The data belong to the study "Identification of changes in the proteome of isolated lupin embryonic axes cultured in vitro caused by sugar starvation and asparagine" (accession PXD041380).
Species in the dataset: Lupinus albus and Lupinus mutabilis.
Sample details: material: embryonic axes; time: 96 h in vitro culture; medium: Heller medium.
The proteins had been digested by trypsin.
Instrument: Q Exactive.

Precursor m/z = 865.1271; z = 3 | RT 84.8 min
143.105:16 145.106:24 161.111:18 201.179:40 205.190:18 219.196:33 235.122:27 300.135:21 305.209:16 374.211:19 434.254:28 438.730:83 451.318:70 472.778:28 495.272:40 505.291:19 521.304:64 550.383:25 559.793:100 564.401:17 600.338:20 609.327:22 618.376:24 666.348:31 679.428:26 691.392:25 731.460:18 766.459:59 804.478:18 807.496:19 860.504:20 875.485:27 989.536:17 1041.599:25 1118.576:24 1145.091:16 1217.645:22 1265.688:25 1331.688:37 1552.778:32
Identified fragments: [(434.254, "b1"), (451.318, "y1"), (472.778, "y5++"), (505.291, "b2"), (521.304, "y6++"), (564.401, "y2"), (618.376, "b3"), (679.428, "y3"), (731.460, "b4"), (860.504, "b5"), (1041.599, "y6"), (1552.778, "b11")]
Candidate: (+304.21)-EALLETNFSQDPHQDIK(+304.21) (about even); alternatively (+304.21)-EALIETNFSQDPHQDIK(+304.21) (about even)
The I/L forms fit the peaks equally well.
Observed mass: 2592.359 Da